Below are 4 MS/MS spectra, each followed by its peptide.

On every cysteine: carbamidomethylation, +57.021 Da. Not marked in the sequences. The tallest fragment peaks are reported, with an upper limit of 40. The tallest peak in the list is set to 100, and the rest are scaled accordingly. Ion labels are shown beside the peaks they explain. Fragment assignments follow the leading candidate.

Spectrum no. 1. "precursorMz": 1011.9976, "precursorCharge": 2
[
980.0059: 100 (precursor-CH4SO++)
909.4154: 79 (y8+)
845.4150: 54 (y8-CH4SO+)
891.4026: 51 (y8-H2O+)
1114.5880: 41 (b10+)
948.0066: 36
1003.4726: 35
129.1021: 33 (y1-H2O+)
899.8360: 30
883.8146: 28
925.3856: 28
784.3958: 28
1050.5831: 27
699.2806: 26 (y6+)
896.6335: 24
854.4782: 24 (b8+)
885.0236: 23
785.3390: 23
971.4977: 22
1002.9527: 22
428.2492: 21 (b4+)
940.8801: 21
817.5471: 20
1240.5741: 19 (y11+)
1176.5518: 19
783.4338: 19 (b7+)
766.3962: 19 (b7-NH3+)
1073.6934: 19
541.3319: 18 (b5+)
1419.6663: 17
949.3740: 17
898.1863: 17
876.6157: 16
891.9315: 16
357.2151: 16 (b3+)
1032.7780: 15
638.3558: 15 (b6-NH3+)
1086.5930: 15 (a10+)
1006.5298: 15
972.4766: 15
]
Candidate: KDLALNQAM[Oxidation]IPLGSCTM[Oxidation]K (confidence 0.90)
Mods: oxidation on M9 and oxidation on M17; Calculated mass: 2021.9948 Da; Precursor error: -7.0 ppm

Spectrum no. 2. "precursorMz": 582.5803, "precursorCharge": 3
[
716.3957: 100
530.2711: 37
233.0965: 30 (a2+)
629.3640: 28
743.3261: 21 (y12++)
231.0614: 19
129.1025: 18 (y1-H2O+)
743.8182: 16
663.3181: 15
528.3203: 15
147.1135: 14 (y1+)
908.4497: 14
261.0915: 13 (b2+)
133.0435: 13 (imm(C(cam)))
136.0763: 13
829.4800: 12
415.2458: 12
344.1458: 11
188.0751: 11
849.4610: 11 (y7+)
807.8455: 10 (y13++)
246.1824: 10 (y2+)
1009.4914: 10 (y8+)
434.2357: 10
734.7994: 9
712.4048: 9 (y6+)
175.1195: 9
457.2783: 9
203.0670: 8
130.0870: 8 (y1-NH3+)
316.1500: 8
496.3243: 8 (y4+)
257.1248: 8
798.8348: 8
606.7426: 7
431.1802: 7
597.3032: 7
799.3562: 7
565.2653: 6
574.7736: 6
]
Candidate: MECCGVCHTDLHVK (confidence 0.99)
Mods: only the fixed ones; Calculated mass: 1744.7154 Da; Precursor error: +2.1 ppm

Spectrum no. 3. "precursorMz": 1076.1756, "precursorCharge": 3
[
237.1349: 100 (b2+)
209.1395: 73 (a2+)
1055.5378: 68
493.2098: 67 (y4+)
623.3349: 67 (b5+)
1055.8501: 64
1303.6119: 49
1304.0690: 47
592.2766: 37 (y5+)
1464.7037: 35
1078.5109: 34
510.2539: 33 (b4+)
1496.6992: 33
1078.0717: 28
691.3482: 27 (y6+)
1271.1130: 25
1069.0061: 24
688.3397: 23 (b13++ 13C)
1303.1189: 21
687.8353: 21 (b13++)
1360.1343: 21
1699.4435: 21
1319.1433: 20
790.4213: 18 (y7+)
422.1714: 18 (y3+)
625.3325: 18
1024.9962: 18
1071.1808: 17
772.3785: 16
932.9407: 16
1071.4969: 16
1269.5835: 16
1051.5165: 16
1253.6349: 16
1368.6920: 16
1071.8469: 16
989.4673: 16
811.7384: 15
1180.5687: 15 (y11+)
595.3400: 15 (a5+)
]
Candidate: HVCLIPSSAHGTNPASAQM[Oxidation]AGM[Oxidation]SVVVVACDK (confidence 0.90)
Mods: oxidation on M19 and oxidation on M22; Calculated mass: 3225.5039 Da; Precursor error: +0.3 ppm

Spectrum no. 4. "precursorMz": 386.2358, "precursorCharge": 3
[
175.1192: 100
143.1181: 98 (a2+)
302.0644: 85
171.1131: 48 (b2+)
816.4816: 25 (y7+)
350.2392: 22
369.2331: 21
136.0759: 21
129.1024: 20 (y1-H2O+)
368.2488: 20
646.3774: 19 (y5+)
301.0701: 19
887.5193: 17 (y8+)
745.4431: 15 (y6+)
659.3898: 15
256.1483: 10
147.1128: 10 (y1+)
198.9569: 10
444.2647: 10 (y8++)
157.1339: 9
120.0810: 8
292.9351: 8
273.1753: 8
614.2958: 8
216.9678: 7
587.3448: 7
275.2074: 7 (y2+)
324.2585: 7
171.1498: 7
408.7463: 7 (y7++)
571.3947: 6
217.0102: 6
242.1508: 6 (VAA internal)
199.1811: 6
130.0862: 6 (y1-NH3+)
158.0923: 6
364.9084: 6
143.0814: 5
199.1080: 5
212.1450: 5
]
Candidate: AVVAAVEELKK (confidence 0.99)
Mods: none; Calculated mass: 1155.6863 Da; Precursor error: -0.7 ppm

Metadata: Digestion was done with trypsin. The instrument in this experiment was LTQ Orbitrap Elite; ions were fragmented by HCD.